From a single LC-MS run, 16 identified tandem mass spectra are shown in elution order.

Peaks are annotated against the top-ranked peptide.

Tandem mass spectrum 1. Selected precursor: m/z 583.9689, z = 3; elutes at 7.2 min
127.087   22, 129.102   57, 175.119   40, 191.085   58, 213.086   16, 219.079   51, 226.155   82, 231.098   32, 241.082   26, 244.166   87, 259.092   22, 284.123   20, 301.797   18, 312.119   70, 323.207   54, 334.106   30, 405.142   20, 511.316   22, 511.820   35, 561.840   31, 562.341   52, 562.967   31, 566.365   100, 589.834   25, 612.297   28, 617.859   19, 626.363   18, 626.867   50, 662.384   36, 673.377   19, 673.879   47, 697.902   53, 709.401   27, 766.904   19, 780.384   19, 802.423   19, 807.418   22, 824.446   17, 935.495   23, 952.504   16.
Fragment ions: 129.102 = y1-H2O | 191.085 = a2 | 219.079 = b2 | 226.155 = y2-H2O | 244.166 = y2 | 284.123 = DAP internal | 323.207 = PPK internal | 334.106 = b3 | 405.142 = b4 | 566.365 = y5 | 612.297 = PKQEE internal | 673.377 = y12 2+ | 807.418 = y7-NH3 | 824.446 = y7 | 952.504 = y8
Peptide candidates:
#1 M[Oxidation]ADAPAPKQEEPPKPK: very likely
Theoretical neutral mass: 1748.8767 Da

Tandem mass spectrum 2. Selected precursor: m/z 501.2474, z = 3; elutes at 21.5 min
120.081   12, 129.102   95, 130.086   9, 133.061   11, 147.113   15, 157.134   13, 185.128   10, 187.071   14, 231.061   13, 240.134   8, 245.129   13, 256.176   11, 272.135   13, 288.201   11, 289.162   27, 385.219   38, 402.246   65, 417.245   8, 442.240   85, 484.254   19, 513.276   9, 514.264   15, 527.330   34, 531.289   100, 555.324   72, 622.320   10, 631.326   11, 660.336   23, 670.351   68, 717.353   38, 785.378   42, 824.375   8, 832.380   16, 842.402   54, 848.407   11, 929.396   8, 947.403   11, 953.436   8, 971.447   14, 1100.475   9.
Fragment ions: 120.081 = b2-NH3 2+ | 133.061 = y1 | 187.071 = EG internal | 231.061 = DD internal | 256.176 = b2 | 272.135 = y2-NH3 | 289.162 = y2 | 385.219 = b3 | 402.246 = y3 | 442.240 = b4 | 513.276 = y4-H2O | 514.264 = y4-NH3 | 527.330 = a5 | 531.289 = y4 | 555.324 = b5 | 660.336 = y5 | 670.351 = b6 | 717.353 = y6 | 785.378 = b7 | 832.380 = y7 | 842.402 = b8 | 929.396 = y8-H2O | 947.403 = y8 | 953.436 = b9-H2O | 971.447 = b9 | 1100.475 = b10
Peptide candidates:
#1 RVEGLDDGEELRN: near certain
Theoretical neutral mass: 1500.7168 Da

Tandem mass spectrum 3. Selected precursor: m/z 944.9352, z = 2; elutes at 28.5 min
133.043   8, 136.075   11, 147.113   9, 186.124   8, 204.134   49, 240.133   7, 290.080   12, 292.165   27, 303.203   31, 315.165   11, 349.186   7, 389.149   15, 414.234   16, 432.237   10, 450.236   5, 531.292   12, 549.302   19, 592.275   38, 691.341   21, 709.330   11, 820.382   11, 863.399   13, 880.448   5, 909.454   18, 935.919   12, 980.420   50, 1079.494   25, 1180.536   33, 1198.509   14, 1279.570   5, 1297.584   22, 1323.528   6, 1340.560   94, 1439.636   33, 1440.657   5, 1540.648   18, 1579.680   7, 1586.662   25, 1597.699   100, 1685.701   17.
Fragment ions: 133.043 = C(cam) immonium | 136.075 = Y immonium | 147.113 = y1 | 186.124 = y2-H2O | 204.134 = y2 | 290.080 = C[Carbamidomethyl]E internal | 292.165 = b2 | 303.203 = y3 | 349.186 = b3 | 389.149 = VC[Carbamidomethyl]E internal | 414.234 = y4-H2O | 432.237 = y4 | 450.236 = b4 | 531.292 = b5-H2O | 549.302 = b5 | 592.275 = y5 | 691.341 = y6 | 709.330 = b6 | 820.382 = y7 | 863.399 = y15 2+ | 909.454 = b8 | 935.919 = parent-H2O 2+ | 980.420 = y8 | 1079.494 = y9 | 1180.536 = y10 | 1198.509 = b10 | 1279.570 = b11-H2O | 1297.584 = b11 | 1323.528 = y11-NH3 | 1340.560 = y11 | 1439.636 = y12 | 1579.680 = y14-H2O | 1586.662 = b13 | 1597.699 = y14 | 1685.701 = b14
Peptide candidates:
#1 YKGTVC[Carbamidomethyl]TVC[Carbamidomethyl]EVC[Carbamidomethyl]EVGK: near certain
Theoretical neutral mass: 1887.8529 Da

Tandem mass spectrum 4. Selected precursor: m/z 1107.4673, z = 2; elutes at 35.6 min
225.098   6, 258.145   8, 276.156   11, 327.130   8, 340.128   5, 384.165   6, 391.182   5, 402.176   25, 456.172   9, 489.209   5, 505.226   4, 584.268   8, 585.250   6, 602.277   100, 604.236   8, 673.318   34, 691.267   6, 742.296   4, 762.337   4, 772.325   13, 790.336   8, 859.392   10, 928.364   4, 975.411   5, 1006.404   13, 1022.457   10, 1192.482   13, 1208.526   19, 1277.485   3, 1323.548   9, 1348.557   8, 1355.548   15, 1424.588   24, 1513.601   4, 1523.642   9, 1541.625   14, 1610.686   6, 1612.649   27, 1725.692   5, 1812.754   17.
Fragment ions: 225.098 = HS internal | 258.145 = y2-H2O | 276.156 = y2 | 327.130 = PND internal | 340.128 = HSD internal | 384.165 = b3-H2O | 391.182 = y3 | 402.176 = b3 | 456.172 = PNDE internal | 489.209 = b4 | 505.226 = y4 | 584.268 = y5-H2O | 585.250 = y5-NH3 | 602.277 = y5 | 604.236 = b5 | 975.411 = y17 2+ | 1610.686 = y14 | 1612.649 = b14 | 1812.754 = y16
Peptide candidates:
#1 TYHSDAVTDSEYWGPNDEK: very likely
Theoretical neutral mass: 2212.9185 Da

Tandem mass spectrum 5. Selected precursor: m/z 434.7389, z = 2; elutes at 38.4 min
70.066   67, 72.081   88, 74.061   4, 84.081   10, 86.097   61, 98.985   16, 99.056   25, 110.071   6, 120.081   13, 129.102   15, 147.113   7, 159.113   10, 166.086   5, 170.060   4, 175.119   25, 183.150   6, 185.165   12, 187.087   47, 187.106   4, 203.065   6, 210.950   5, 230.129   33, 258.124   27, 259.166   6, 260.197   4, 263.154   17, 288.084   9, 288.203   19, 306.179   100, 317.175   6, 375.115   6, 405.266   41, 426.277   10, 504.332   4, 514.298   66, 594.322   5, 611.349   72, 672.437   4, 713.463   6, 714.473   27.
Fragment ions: 70.066 = P immonium | 86.097 = L/I immonium | 175.119 = y1 | 230.129 = a2 | 258.124 = b2 | 288.203 = y2 | 306.179 = y5 2+ | 514.298 = y4 | 594.322 = y5-NH3 | 611.349 = y5
Peptide candidates:
#1 AWPPEIR: very likely
Theoretical neutral mass: 867.4603 Da

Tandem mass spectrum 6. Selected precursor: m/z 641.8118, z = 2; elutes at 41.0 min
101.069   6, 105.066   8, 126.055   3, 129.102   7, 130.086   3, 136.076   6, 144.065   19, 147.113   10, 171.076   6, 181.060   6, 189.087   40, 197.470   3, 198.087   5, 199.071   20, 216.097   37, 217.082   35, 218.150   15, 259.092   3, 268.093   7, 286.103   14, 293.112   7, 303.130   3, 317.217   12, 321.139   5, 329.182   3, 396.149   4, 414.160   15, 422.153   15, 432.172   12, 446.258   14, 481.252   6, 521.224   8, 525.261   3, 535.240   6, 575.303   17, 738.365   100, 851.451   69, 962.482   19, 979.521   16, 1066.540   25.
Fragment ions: 101.069 = Q immonium | 129.102 = y1-H2O | 130.086 = y1-NH3 | 136.076 = Y immonium | 147.113 = y1 | 189.087 = a2 | 198.087 = SQ-H2O internal | 199.071 = b2-H2O | 216.097 = SQ internal | 217.082 = b2 | 218.150 = y2 | 259.092 = EE internal | 286.103 = b3-H2O | 293.112 = YE internal | 317.217 = y3 | 329.182 = SQI internal | 414.160 = b4-H2O | 422.153 = YEE internal | 432.172 = b4 | 446.258 = y4 | 481.252 = y8-H2O 2+ | 521.224 = YEEV internal | 525.261 = y9-NH3 2+ | 535.240 = IYEE internal | 575.303 = y5 | 738.365 = y6 | 851.451 = y7 | 962.482 = y8-NH3 | 1066.540 = y9
Peptide candidates:
#1 DTSQIYEEVAK: near certain
Theoretical neutral mass: 1281.6089 Da

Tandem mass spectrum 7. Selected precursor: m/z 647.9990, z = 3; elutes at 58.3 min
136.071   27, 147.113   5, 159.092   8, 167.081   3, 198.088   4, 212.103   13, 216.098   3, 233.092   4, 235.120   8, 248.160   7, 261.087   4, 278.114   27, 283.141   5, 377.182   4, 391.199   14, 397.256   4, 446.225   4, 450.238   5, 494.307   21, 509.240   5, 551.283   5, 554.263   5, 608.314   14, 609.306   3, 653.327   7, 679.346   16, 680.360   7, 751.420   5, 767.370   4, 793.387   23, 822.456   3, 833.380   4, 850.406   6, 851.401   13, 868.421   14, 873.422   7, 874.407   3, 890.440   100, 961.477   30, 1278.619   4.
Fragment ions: 147.113 = y1 | 198.088 = NT-H2O internal | 212.103 = PN internal | 216.098 = NT internal | 248.160 = y2 | 261.087 = b2-NH3 | 278.114 = b2 | 283.141 = APN internal | 377.182 = YVN internal | 391.199 = b3 | 450.238 = y4 | 551.283 = y5 | 554.263 = b4 | 653.327 = b5 | 679.346 = y7 | 767.370 = b6 | 793.387 = y8 | 850.406 = b7-H2O | 851.401 = b7-NH3 | 868.421 = b7 | 873.422 = y9-NH3 | 890.440 = y9 | 961.477 = y10
Peptide candidates:
#1 YNIYVNTIAPNAGTAMTK: near certain
Theoretical neutral mass: 1940.9666 Da
Apparently also in the isolation window: YGPSLM[Oxidation]PGGDEAAWPHIK, 3+, precursor 647.98. Ions: 397.256 = y3 | 494.307 = y4 | 751.420 = y6 | 822.456 = y7

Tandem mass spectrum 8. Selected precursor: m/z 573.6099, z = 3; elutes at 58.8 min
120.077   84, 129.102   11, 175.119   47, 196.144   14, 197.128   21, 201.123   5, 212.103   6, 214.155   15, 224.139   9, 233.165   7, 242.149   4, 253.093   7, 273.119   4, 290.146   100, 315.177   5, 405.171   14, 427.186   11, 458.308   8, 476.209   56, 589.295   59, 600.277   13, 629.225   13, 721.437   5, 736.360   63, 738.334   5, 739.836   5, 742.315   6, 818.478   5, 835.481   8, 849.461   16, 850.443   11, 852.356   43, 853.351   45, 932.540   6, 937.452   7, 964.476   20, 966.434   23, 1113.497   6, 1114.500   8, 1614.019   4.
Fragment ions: 175.119 = y1 | 214.155 = a2 | 224.139 = b2-H2O | 242.149 = b2 | 253.093 = DH internal | 273.119 = y2-NH3 | 290.146 = y2 | 405.171 = y3 | 476.209 = y4 | 589.295 = y5 | 600.277 = b5-H2O | 736.360 = y6 | 852.356 = b7-H2O | 853.351 = b7-NH3 | 964.476 = y8 | 966.434 = b8-NH3 | 1113.497 = b9-NH3 | 1114.500 = b9-NH3 M+1
Peptide candidates:
#1 QLFNDHDIFLADDR: near certain
Theoretical neutral mass: 1717.8060 Da

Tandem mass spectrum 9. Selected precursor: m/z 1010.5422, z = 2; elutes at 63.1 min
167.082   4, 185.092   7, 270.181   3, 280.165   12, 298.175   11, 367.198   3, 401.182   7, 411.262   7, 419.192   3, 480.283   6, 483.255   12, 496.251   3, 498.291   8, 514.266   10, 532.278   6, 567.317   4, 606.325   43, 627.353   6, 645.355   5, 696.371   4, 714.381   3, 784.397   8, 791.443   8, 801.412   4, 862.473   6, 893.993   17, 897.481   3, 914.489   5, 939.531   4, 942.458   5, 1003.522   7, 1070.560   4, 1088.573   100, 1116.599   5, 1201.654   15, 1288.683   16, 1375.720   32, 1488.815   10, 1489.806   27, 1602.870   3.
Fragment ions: 167.082 = SP-H2O internal | 185.092 = SP internal | 280.165 = PSI-H2O internal | 298.175 = PSI internal | 401.182 = b4-H2O | 411.262 = PSIL internal | 419.192 = b4 | 483.255 = PEAGK internal | 498.291 = PSILS internal | 514.266 = b5-H2O | 532.278 = b5 | 606.325 = y6 | 627.353 = b6-H2O | 645.355 = b6 | 714.381 = b7-H2O | 791.443 = y8 | 801.412 = b8-H2O | 862.473 = y9 | 914.489 = b9-H2O | 1070.560 = y11-H2O | 1088.573 = y11 | 1201.654 = y12 | 1288.683 = y13 | 1375.720 = y14 | 1488.815 = y15
Peptide candidates:
#1 FSPSILSSLPEAGKPGFSAK: very likely
Theoretical neutral mass: 2019.0677 Da

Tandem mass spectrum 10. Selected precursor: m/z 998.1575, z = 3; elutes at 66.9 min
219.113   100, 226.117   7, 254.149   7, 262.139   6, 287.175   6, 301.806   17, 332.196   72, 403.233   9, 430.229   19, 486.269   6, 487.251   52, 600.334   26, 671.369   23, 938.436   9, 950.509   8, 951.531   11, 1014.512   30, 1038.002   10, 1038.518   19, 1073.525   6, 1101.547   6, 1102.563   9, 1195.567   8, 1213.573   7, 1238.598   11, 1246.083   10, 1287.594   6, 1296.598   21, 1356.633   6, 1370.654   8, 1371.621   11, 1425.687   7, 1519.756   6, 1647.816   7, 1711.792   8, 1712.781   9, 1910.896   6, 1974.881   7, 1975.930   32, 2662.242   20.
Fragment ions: 219.113 = b2 | 226.117 = GPA internal | 262.139 = y2 | 332.196 = b3 | 403.233 = b4 | 430.229 = y4 | 486.269 = b5-H2O | 487.251 = y5 | 600.334 = y6 | 671.369 = y7
Peptide candidates:
#1 AFIATTDQAVTYGAGTWHSPM[Oxidation]VALGPADK: very likely
Theoretical neutral mass: 2991.4437 Da

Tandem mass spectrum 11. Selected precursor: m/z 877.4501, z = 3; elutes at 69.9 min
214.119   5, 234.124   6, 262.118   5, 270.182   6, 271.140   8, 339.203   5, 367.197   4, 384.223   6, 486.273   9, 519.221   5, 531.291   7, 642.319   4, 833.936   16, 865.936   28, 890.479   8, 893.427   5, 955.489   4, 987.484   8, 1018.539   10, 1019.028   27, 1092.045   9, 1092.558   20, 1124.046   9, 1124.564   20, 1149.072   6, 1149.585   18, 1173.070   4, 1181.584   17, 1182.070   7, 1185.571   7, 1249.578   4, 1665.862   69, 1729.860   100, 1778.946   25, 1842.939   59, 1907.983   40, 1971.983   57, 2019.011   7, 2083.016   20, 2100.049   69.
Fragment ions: 214.119 = VN internal | 234.124 = NF-CO internal | 262.118 = NF internal | 270.182 = b3 | 271.140 = GVN internal | 367.197 = b4-NH3 | 384.223 = b4 | 519.221 = NFQE internal | 531.291 = b5 | 642.319 = b6-NH3 | 893.427 = y7 | 1249.578 = y10 | 1665.862 = y14-CH4SO | 1729.860 = y14 | 1778.946 = y15-CH4SO | 1842.939 = y15 | 1907.983 = y16-CH4SO | 1971.983 = y16 | 2083.016 = y17-NH3 | 2100.049 = y17
Peptide candidates:
#1 LGVNFQELPINRPVC[Carbamidomethyl]PVM[Oxidation]NFNR: very likely
Theoretical neutral mass: 2629.3257 Da

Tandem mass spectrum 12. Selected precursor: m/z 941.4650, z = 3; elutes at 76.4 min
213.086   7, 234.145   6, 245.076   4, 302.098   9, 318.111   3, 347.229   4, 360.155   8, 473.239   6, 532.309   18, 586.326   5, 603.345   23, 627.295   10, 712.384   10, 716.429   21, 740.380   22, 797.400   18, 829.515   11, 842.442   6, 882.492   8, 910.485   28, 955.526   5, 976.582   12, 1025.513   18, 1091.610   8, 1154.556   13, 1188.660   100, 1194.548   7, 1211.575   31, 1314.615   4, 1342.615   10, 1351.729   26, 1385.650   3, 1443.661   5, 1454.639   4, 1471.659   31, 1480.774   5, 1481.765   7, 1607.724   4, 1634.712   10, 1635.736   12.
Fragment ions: 213.086 = PD internal | 234.145 = y2 | 245.076 = DE internal | 302.098 = DEG internal | 318.111 = EGM internal | 347.229 = y3 | 360.155 = PDF internal | 473.239 = PDFL internal | 532.309 = y5 | 586.326 = PDFLL internal | 603.345 = y6 | 627.295 = b6 | 712.384 = a7 | 716.429 = y7 | 740.380 = b7 | 797.400 = b8 | 829.515 = y8 | 882.492 = a9 | 910.485 = b9 | 976.582 = y9 | 1025.513 = b10 | 1091.610 = y10 | 1154.556 = b11 | 1188.660 = y11 | 1194.548 = b12-NH3 | 1211.575 = b12 | 1314.615 = a13 | 1342.615 = b13 | 1351.729 = y12 | 1443.661 = a14 | 1454.639 = b14-NH3 | 1471.659 = b14 | 1480.774 = y13 | 1481.765 = y13 M+1 | 1634.712 = b15
Peptide candidates:
#1 RQGGNNIGIDEGMEYPDFLLAGQISK: near certain
Theoretical neutral mass: 2821.3705 Da

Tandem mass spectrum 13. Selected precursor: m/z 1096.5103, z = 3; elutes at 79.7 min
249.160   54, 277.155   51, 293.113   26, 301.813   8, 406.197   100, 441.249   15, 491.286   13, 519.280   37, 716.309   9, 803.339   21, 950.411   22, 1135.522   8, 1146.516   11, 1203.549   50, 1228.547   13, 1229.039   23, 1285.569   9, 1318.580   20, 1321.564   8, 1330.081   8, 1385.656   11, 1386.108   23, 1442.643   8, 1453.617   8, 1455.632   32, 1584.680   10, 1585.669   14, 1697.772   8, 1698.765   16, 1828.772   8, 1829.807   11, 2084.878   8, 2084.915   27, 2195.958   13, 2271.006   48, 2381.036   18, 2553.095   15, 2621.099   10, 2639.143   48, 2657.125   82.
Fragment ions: 249.160 = a2 | 277.155 = b2 | 293.113 = YE internal | 406.197 = b3 | 441.249 = y3 | 491.286 = a4 | 519.280 = b4 | 716.309 = y5 | 803.339 = y6 | 950.411 = y7 | 1146.516 = y9 | 1203.549 = y10 | 1318.580 = y11 | 1455.632 = y12 | 1584.680 = y13 | 1697.772 = y14 | 1698.765 = y14 M+1 | 2084.915 = y18 | 2195.958 = y19-NH3 | 2381.036 = y21-NH3 | 2639.143 = y24-NH3
Peptide candidates:
#1 IYEILSNGQGQGQAMIEHDGPVFSC[Carbamidomethyl]DFFK: near certain
Theoretical neutral mass: 3286.5063 Da

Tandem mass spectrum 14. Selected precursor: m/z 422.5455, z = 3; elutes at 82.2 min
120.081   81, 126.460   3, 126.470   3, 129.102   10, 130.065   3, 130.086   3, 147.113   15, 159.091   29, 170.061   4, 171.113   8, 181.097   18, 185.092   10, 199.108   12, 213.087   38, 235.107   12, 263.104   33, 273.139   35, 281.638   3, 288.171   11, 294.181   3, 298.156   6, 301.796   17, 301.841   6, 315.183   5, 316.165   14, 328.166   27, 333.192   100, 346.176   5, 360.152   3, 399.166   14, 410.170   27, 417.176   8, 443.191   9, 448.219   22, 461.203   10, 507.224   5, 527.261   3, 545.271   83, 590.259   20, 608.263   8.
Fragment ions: 120.081 = F immonium | 129.102 = y1-H2O | 130.086 = y1-NH3 | 147.113 = y1 | 159.091 = W immonium | 171.113 = PT-CO internal | 181.097 = PT-H2O internal | 185.092 = PD-CO internal | 199.108 = PT internal | 213.087 = PD internal | 235.107 = a2 | 263.104 = b2 | 273.139 = y4 2+ | 315.183 = y2-H2O | 316.165 = y2-NH3 | 328.166 = FPT-H2O internal | 333.192 = y2 | 346.176 = FPT internal | 399.166 = PDW internal | 410.170 = b3 | 448.219 = y3 | 461.203 = DFPT internal | 507.224 = b4 | 527.261 = y4-H2O | 545.271 = y4 | 590.259 = b5-H2O
Peptide candidates:
#1 FDFPTLPDWK: near certain
Theoretical neutral mass: 1264.6128 Da

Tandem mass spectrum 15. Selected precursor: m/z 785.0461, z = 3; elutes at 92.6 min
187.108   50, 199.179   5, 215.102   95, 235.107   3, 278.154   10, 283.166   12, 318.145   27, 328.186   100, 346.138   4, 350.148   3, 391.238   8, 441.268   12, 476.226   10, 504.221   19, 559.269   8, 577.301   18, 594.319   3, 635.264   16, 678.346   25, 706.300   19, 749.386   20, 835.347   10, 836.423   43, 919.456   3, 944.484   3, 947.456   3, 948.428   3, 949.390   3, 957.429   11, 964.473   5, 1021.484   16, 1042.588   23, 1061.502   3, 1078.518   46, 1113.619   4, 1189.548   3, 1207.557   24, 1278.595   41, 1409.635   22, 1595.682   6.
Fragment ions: 187.108 = a2 | 215.102 = b2 | 278.154 = y2 | 318.145 = PGY internal | 328.186 = b3 | 350.148 = YW internal | 391.238 = y3 | 441.268 = b4 | 504.221 = PGYW internal | 577.301 = y5 | 635.264 = PGYWM internal | 678.346 = y6 | 706.300 = PGYWMA internal | 749.386 = y7 | 836.423 = y8 | 944.484 = b8 | 947.456 = y9-NH3 | 964.473 = y9 | 1078.518 = y11 | 1189.548 = y12-H2O | 1207.557 = y12 | 1278.595 = y13 | 1409.635 = y14
Peptide candidates:
#1 DVLLPGYWMAEGGQSATGELMK: near certain
Theoretical neutral mass: 2352.1130 Da

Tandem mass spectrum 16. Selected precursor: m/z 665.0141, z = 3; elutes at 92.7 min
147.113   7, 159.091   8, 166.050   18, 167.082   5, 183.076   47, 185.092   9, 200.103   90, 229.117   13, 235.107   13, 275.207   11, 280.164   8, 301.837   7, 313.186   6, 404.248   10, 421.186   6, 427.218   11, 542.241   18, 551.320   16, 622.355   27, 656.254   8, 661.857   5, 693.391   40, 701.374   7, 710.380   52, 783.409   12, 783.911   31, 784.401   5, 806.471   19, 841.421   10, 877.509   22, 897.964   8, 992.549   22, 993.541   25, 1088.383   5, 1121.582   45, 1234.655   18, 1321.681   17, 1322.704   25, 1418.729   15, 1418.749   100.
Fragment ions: 147.113 = y1 | 167.082 = PS-H2O internal | 183.076 = b2-NH3 | 185.092 = PS internal | 200.103 = b2 | 229.117 = LD internal | 275.207 = y2 | 313.186 = b3 | 404.248 = y3 | 427.218 = PSLE internal | 542.241 = PSLED internal | 551.320 = y4 | 622.355 = y5 | 693.391 = y6 | 701.374 = y13-NH3 2+ | 783.409 = y14 2+ | 806.471 = y7 | 877.509 = y8 | 992.549 = y9 | 1121.582 = y10 | 1234.655 = y11 | 1321.681 = y12 | 1418.749 = y13
Peptide candidates:
#1 AQLDFPSLEDALAAFEKK: near certain
Theoretical neutral mass: 1992.0204 Da

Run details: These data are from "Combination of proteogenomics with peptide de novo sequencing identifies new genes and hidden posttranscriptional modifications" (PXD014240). Sample source (organism): Sordaria macrospora. Experimental condition: strain: R19027 (wild type); genotype: wild type; genome: PRJNA391581; material: mycelium; time: 7 days; medium: BMM liquid medium; method: trypsin digestion, pH 8. The digest was prepared with trypsin.